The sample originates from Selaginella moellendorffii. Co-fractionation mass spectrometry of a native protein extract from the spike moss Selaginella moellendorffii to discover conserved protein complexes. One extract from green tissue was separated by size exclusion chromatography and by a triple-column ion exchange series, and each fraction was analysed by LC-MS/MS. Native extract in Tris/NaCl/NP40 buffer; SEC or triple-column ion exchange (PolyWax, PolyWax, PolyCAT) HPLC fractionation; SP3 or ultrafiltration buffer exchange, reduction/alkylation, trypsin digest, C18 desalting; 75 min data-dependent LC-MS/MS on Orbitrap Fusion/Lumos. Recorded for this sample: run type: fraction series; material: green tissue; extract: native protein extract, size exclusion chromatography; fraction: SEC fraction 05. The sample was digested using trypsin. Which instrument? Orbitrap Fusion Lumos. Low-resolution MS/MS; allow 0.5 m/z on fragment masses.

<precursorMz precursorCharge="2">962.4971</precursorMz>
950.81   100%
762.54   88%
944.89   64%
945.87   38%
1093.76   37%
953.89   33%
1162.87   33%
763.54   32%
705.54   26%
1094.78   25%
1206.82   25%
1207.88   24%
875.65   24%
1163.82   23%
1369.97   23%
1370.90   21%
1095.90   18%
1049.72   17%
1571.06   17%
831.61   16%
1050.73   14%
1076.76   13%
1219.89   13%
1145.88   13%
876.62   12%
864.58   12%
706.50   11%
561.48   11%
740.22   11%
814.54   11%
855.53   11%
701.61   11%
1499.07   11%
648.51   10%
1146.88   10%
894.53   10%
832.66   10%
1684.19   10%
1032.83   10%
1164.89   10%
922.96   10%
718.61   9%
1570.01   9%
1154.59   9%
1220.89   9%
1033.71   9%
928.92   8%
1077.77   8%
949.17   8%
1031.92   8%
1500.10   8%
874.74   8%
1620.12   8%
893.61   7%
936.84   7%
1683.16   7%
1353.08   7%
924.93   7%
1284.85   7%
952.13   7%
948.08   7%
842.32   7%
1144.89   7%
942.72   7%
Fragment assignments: [(561.48, "y(5)"), (648.51, "y(6)"), (705.54, "y(7)"), (762.54, "y(8)"), (875.65, "y(9)"), (1093.76, "y(10)"), (1206.82, "y(11)"), (1369.97, "y(12)"), (1570.01, "y(14)"), (1683.16, "y(15)"), (842.32, "y(15)^2"), (718.61, "b(6)"), (831.61, "b(7)"), (1049.72, "b(8)"), (1162.87, "b(9)"), (1219.89, "b(10)"), (1076.76, "y(10)-17"), (701.61, "b(6)-17"), (814.54, "b(7)-17"), (1144.89, "b(9)-18"), (953.89, "precursor-18^2"), (706.50, "y(7) isotope"), (763.54, "y(8) isotope"), (832.66, "b(7) isotope"), (876.62, "y(9) isotope"), (1050.73, "b(8) isotope"), (1077.77, "y(10)-17 isotope"), (1094.78, "y(10) isotope"), (1163.82, "b(9) isotope"), (1220.89, "b(10) isotope"), (1370.90, "y(12) isotope")]
Assignment: QIIAEYIW[Dioxidation]IGGSGTDIR (prob. 0.90)
Elemental formula: C86H134N22O28 | Precursor error: +3.0 ppm | Matched intensity: 54% | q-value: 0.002 | Order not fixed by the main ion series: Q1-I2, A4-E5, G13-R17